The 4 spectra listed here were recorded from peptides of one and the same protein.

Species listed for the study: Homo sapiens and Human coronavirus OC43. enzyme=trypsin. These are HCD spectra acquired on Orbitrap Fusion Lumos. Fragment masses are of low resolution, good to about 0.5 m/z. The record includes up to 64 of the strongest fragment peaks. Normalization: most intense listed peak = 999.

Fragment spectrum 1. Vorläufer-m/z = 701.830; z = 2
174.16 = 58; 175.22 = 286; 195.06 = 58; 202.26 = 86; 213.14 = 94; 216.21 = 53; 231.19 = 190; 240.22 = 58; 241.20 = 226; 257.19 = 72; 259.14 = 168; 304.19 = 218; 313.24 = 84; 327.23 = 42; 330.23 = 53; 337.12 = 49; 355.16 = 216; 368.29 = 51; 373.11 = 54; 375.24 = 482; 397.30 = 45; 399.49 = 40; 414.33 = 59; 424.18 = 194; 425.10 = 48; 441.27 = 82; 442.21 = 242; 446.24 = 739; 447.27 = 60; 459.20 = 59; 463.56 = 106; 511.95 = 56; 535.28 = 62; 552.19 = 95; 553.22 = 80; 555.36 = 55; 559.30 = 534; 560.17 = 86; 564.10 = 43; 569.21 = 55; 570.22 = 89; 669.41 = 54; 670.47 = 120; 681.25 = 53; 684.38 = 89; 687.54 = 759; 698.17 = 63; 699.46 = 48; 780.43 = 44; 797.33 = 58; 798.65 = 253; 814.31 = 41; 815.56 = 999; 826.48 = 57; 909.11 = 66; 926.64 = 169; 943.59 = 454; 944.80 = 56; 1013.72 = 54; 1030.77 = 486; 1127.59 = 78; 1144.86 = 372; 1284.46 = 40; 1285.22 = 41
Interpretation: EENSQQQLAAER
Certainty: 0.99
Fragment assignments: [(175.22, "y1"), (304.19, "y2"), (375.24, "y3"), (446.24, "y4"), (559.30, "y5"), (687.54, "y6"), (815.56, "y7"), (943.59, "y8"), (1030.77, "y9"), (1144.86, "y10"), (259.14, "b2"), (373.11, "b3"), (669.41, "y6-H2O"), (670.47, "y6-NH3"), (926.64, "y8-NH3"), (463.56, "y8-H2O 2+"), (1013.72, "y9-NH3"), (1127.59, "y10-NH3"), (241.20, "b2-H2O"), (355.16, "b3-H2O"), (442.21, "b4-H2O"), (570.22, "b5-H2O"), (699.46, "b6-NH3"), (826.48, "b7-H2O"), (231.19, "a2"), (447.27, "y4 isotope"), (560.17, "y5 isotope")]

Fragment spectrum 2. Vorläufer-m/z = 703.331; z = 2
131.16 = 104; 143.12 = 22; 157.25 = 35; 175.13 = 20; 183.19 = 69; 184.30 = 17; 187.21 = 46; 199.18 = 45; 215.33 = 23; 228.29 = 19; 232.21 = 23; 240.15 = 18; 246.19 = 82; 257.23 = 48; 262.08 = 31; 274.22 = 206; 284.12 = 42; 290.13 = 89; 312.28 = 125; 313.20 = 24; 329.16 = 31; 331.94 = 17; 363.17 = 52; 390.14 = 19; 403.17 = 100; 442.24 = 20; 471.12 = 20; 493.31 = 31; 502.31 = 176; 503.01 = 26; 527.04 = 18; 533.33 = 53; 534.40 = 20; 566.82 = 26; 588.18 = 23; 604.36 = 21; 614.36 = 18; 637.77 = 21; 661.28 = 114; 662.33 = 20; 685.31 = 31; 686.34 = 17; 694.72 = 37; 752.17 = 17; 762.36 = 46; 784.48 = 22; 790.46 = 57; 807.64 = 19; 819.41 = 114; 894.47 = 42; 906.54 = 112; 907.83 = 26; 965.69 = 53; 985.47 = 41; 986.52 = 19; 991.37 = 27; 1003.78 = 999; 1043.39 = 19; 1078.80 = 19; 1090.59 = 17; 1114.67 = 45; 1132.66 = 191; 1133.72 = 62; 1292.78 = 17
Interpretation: LC[+57.0215]EPSGTGAGIMGR
Certainty: 0.99
Fragment assignments: [(175.13, "y1"), (232.21, "y2"), (363.17, "y3"), (533.33, "y5"), (604.36, "y6"), (661.28, "y7"), (762.36, "y8"), (819.41, "y9"), (906.54, "y10"), (1003.78, "y11"), (502.31, "y11 2+"), (1132.66, "y12"), (566.82, "y12 2+"), (274.22, "b2"), (403.17, "b3"), (157.25, "y1-H2O"), (985.47, "y11-H2O"), (1114.67, "y12-H2O"), (784.48, "b8-H2O"), (246.19, "a2"), (534.40, "y5 isotope"), (662.33, "y7 isotope"), (1133.72, "y12 isotope")]

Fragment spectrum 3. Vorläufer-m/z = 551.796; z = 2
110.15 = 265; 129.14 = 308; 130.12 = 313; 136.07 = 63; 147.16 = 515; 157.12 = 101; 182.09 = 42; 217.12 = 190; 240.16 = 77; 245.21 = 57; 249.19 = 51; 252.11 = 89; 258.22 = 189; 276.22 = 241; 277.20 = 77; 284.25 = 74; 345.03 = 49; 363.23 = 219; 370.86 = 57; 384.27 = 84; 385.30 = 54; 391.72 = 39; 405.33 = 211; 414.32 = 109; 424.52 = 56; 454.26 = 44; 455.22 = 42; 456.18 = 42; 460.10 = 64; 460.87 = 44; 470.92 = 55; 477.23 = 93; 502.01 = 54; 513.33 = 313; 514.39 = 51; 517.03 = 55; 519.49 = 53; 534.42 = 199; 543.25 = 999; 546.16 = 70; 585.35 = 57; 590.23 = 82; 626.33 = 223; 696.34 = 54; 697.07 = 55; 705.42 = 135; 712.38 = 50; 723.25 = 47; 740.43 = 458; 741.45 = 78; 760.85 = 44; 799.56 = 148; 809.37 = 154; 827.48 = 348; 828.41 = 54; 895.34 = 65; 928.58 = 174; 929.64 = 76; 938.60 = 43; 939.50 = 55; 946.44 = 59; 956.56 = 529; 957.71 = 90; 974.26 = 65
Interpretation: RQVELNSEK
Certainty: 0.99
Fragment assignments: [(147.16, "y1"), (276.22, "y2"), (363.23, "y3"), (477.23, "y4"), (590.23, "y5"), (946.44, "y8"), (384.27, "b3"), (513.33, "b4"), (626.33, "b5"), (740.43, "b6"), (827.48, "b7"), (414.32, "b7 2+"), (956.56, "b8"), (130.12, "y1-NH3"), (258.22, "y2-H2O"), (809.37, "b7-H2O"), (938.60, "b8-H2O"), (939.50, "b8-NH3"), (129.14, "a1 or y1-H2O"), (928.58, "y8-H2O or a8"), (543.25, "prec-H2O 2+"), (514.39, "b4 isotope"), (741.45, "b6 isotope"), (828.41, "b7 isotope"), (957.71, "b8 isotope")]

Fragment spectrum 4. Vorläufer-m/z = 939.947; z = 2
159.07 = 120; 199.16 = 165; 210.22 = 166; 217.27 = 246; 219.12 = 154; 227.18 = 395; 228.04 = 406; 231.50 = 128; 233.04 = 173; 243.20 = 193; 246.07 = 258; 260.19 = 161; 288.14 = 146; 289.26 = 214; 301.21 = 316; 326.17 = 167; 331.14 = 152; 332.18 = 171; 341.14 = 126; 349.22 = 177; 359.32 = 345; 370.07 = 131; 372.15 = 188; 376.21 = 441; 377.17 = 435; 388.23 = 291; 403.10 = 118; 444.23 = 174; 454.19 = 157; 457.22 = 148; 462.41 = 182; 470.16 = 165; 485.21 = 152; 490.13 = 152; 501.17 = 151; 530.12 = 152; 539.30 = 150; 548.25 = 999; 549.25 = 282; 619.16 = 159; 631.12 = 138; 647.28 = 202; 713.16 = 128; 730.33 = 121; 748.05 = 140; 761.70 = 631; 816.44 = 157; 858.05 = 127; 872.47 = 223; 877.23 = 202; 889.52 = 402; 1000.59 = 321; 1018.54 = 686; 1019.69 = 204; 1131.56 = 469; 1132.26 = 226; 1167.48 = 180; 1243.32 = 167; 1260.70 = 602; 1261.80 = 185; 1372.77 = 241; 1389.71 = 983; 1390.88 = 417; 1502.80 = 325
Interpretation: ASSMIEELEQNVC[+57.0215]QLK
Certainty: 0.99
Fragment assignments: [(260.19, "y2"), (388.23, "y3"), (548.25, "y4"), (647.28, "y5"), (889.52, "y7"), (1018.54, "y8"), (1131.56, "y9"), (1260.70, "y10"), (631.12, "y10 2+"), (1389.71, "y11"), (1502.80, "y12"), (159.07, "b2"), (246.07, "b3"), (490.13, "b5"), (243.20, "y2-NH3"), (872.47, "y7-NH3"), (228.04, "b3-H2O"), (730.33, "b7-H2O"), (349.22, "a4"), (549.25, "y4 isotope"), (1019.69, "y8 isotope"), (1261.80, "y10 isotope"), (1390.88, "y11 isotope")]

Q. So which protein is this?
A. Centrosomal protein of 112 kDa (CEP112, Q8N8E3, Homo sapiens).

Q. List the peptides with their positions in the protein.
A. LCEPSGTGAGIMGR (47-60), ASSMIEELEQNVCQLK (502-517), RQVELNSEK (608-616), EENSQQQLAAER (833-844).

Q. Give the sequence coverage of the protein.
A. 51 of 955 residues covered (5%).